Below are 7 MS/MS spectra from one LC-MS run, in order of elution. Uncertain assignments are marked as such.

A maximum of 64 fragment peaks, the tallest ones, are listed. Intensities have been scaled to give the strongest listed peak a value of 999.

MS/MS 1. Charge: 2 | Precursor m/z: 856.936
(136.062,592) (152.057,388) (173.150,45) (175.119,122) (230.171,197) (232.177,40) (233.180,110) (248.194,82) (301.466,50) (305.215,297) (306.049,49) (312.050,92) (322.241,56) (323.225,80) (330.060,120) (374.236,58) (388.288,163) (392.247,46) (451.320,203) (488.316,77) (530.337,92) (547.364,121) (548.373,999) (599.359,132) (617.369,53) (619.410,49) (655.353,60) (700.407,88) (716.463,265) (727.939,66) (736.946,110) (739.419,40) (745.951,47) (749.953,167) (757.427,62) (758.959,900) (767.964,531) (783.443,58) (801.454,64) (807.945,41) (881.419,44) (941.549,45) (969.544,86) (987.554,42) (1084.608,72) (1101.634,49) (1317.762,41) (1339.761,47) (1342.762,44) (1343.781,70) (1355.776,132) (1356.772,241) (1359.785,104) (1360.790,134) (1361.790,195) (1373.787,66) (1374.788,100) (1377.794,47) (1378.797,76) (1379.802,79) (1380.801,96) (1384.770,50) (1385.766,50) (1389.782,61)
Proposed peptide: (+304.21)-SRS(+79.97)TT(+79.97)PAPK(+304.21) (possible, 50%); alternatively (+304.21)-SRS(+79.97)T(+79.97)TPAPK(+304.21) (unlikely, 25%); alternatively (+304.21)-SRST(+79.97)T(+79.97)PAPK(+304.21) (unlikely, 10%); alternatively (+304.21)-S(+79.97)RSTT(+79.97)PAPK(+304.21) (unlikely, 5%)
Peak assignments for the first candidate: 548.37 [y(2)+], 305.22 [cleaved tag], 716.46 [y(4)+], 451.32 [y(1)+], 530.34 [b(2)-H2O+], 617.37 [b(3)-H3PO4+], 619.41 [y(3)+], 392.25 [b(1)+], 807.95 [parent-H3PO4++]

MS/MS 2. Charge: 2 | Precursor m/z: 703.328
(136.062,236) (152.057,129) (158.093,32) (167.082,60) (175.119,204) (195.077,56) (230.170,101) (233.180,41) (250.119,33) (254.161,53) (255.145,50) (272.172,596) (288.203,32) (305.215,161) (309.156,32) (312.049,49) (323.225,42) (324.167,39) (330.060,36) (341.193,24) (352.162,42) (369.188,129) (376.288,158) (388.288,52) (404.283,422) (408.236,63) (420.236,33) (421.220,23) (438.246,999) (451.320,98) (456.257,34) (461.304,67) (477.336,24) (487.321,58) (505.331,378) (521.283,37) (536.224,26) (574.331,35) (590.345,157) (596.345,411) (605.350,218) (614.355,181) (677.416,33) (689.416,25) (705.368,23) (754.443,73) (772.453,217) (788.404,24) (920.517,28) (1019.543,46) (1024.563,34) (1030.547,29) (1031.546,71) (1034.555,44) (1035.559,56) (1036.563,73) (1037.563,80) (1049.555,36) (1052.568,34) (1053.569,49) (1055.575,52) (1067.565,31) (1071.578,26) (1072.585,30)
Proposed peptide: (+304.21)-VTPST(+79.97)PS(+79.97)PR (confident, 98%)
Peak assignments: 438.25 [y(4)-H3PO4+], 272.17 [y(2)+], 404.28 [b(1)+], 505.33 [b(2)+], 772.45 [b(5)-H3PO4+], 175.12 [y(1)+], 305.22 [cleaved tag], 376.29 [a(1)+], 487.32 [b(2)-H2O+], 254.16 [y(2)-H2O+], 255.15 [y(2)-NH3+], 158.09 [y(1)-NH3+], 536.22 [y(4)+], 689.42 [b(4)+], 341.19 [y(3)-H3PO4+], 477.34 [a(2)+]

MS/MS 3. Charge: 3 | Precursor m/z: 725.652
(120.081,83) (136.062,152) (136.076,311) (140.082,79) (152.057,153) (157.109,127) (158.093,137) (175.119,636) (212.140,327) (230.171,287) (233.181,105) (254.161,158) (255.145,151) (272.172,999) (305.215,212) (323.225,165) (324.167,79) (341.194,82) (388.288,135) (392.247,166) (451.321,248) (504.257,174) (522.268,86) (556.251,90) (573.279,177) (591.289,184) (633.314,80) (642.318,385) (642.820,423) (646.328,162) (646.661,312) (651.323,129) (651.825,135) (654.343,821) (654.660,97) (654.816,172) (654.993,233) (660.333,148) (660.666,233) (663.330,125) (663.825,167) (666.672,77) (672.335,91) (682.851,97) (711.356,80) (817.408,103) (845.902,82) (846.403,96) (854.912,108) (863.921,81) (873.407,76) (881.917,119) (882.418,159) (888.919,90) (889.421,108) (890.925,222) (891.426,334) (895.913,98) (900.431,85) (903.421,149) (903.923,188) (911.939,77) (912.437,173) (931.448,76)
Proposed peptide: (+304.21)-SFDYNYRRS(+79.97)YS(+79.97)PR (possible, 50%); alternatively (+304.21)-SFDYNY(+79.97)RRSYS(+79.97)PR (possible, 40%)
Peak assignments for the first candidate: 272.17 [y(2)+], 654.34 [b(3)+], 175.12 [y(1)+], 136.08 [immonium Y], 305.22 [cleaved tag], 504.26 [y(4)-H3PO4+], 392.25 [b(1)+], 254.16 [y(2)-H2O+], 255.15 [y(2)-NH3+], 158.09 [y(1)-NH3+], 157.11 [y(1)-H2O+], 817.41 [b(4)+], 120.08 [immonium F], 341.19 [y(3)-H3PO4+], 931.45 [b(5)+]

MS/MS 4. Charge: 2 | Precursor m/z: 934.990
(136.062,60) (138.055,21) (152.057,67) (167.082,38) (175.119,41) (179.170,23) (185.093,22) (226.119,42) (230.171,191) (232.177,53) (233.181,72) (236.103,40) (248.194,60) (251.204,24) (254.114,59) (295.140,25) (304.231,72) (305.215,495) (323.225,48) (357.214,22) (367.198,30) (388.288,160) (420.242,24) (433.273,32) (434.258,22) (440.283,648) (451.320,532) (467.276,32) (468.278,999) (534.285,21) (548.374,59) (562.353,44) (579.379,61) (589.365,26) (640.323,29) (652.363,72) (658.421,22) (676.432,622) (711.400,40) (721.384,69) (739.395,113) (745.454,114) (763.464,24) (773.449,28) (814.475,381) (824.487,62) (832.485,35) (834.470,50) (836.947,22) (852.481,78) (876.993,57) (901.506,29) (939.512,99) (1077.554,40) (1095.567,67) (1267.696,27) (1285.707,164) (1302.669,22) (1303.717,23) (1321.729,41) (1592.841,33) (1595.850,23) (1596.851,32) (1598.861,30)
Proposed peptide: (+304.21)-YPSSISS(+79.97)SPQK(+304.21) (likely, 70%); alternatively (+304.21)-YPSSISSS(+79.97)PQK(+304.21) (unlikely, 25%)
Peak assignments for the first candidate: 468.28 [b(1)+], 440.28 [a(1)+], 676.43 [y(3)+], 451.32 [y(1)+], 305.22 [cleaved tag], 745.45 [y(4)-H2O+], 739.40 [b(4)+], 939.51 [b(6)+], 852.48 [b(5)+], 652.36 [b(3)+], 721.38 [b(4)-H2O+], 1095.57 [b(8)-H3PO4+], 824.49 [a(5)+], 579.38 [y(2)+], 834.47 [b(5)-H2O+], 562.35 [y(2)-NH3+], 226.12 [int PQ], 711.40 [a(4)+], 167.08 [int PS-H2O], 832.49 [y(5)-H3PO4+], 763.46 [y(4)+], 1303.72 [y(10)-H3PO4+], 185.09 [int PS], 658.42 [y(3)-H2O+]

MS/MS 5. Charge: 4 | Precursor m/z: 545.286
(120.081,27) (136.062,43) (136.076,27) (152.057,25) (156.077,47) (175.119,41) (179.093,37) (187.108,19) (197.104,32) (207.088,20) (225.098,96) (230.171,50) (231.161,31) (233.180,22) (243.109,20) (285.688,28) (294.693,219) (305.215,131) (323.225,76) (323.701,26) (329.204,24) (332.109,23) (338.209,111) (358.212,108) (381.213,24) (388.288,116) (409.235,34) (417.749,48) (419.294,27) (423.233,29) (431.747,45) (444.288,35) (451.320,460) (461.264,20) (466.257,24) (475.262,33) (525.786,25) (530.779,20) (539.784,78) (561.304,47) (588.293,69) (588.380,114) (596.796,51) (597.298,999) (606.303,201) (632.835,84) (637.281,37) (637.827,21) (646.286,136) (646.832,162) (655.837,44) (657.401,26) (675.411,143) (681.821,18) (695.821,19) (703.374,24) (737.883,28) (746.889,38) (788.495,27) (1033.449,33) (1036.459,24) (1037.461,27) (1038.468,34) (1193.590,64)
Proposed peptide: (+304.21)-RQGS(+79.97)FSEDVISHK(+304.21) (confident, 98%)
Peak assignments: 597.30 [b(8)-H3PO4++], 451.32 [y(1)+], 294.69 [y(2)++], 646.83 [b(9)-H3PO4++], 675.41 [y(3)+], 646.29 [b(8)++], 305.22 [cleaved tag], 588.38 [y(2)+], 338.21 [y(3)++], 358.21 [b(4)-H3PO4++], 225.10 [int SH], 539.78 [b(7)-H3PO4++], 1193.59 [b(8)-H3PO4+], 431.75 [b(5)-H3PO4++], 746.89 [b(11)-H3PO4++], 637.28 [b(8)-H2O++], 444.29 [y(5)++], 475.26 [b(6)-H3PO4++], 197.10 [int SH-CO], 231.16 [b(1)++], 120.08 [immonium F], 788.50 [y(4)+], 323.70 [b(3)++], 657.40 [y(3)-H2O+], 703.37 [b(10)-H3PO4++], 329.20 [y(3)-H2O++], 332.11 [int SED], 207.09 [int SH-H2O], 695.82 [b(9)++]

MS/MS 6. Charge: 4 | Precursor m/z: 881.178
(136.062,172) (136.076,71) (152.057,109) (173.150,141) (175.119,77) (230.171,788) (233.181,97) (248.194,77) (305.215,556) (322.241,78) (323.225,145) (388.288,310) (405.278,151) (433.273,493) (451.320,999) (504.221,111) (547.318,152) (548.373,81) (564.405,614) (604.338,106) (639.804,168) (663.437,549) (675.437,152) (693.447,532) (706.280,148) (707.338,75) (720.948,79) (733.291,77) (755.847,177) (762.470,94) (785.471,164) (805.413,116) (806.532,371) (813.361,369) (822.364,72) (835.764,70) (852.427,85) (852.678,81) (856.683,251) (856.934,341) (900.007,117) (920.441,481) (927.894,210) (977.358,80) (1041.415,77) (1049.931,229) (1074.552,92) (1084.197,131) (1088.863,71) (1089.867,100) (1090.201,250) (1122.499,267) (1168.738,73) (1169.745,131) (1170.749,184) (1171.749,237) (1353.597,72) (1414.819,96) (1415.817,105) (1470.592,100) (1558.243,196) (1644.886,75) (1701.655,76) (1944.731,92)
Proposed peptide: (+304.21)-QNGSNDSDRYS(+79.97)DNDEDSK(+304.21)IELK(+304.21) (confident, 99%)
Peak assignments: 451.32 [y(1)+], 564.41 [y(2)+], 305.22 [cleaved tag], 663.44 [y(6)++], 693.45 [y(3)+], 433.27 [b(1)+], 920.44 [b(6)+], 806.53 [y(4)+], 813.36 [b(12)-H3PO4++], 856.93 [parent-H3PO4++++ iso1], 1122.50 [b(8)+], 856.68 [parent-H3PO4++++], 1049.93 [b(16)-H3PO4++], 927.89 [b(14)-H3PO4++], 755.85 [b(11)-H3PO4++], 639.80 [b(9)++], 785.47 [y(8)++], 675.44 [y(3)-H2O+], 547.32 [b(2)+], 405.28 [a(1)+], 900.01 [y(10)++], 805.41 [b(5)+], 604.34 [b(3)+], 762.47 [int SK(+304.21)IE], 720.95 [y(7)++], 1041.42 [b(15)++], 136.08 [immonium Y]

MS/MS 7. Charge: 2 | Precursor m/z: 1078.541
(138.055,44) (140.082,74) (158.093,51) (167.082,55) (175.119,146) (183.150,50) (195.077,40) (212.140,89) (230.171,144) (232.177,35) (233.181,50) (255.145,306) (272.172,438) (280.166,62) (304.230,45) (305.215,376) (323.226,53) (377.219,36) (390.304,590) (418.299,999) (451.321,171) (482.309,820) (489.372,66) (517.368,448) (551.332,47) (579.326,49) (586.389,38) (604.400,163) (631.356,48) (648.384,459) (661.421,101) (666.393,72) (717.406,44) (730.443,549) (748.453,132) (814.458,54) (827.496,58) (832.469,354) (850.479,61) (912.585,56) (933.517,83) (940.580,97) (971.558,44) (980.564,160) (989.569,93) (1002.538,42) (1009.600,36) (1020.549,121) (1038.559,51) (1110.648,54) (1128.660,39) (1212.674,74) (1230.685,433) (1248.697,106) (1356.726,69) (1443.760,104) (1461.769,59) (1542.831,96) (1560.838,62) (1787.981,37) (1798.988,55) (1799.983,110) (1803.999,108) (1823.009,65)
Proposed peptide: (+304.21)-IVSGS(+79.97)PISTPSPS(+79.97)PLPR (probable, 90%); alternatively (+304.21)-IVSGS(+79.97)PISTPS(+79.97)PSPLPR (unlikely, 10%)
Peak assignments for the first candidate: 418.30 [b(1)+], 482.31 [y(4)+], 390.30 [a(1)+], 730.44 [b(5)-H3PO4+], 648.38 [y(6)-H3PO4+], 517.37 [b(2)+], 272.17 [y(2)+], 1230.69 [y(12)-H3PO4+], 305.22 [cleaved tag], 832.47 [y(8)-H3PO4+], 255.15 [y(2)-NH3+], 604.40 [b(3)+], 175.12 [y(1)+], 1020.55 [b(7)-H2O+], 661.42 [b(4)+], 940.58 [b(7)-H3PO4+], 933.52 [y(9)-H3PO4+], 489.37 [a(2)+], 827.50 [b(6)-H3PO4+], 1038.56 [b(7)+], 158.09 [y(1)-NH3+], 551.33 [y(5)-H3PO4+], 1128.66 [b(9)-H3PO4+], 586.39 [b(3)-H2O+]

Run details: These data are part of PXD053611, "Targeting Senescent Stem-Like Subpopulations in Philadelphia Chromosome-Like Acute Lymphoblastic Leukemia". Taxon: Mus musculus. Cells were lysed, digested, desalted and labelled with TMT16, then pooled. The pool was separated by high-pH HPLC into 40 fractions concatenated to 20. Phosphopeptides were enriched with TiO2 and analysed on a Q Exactive HF. Digested with trypsin. Precursors were fragmented using HCD; instrument: Q Exactive HF.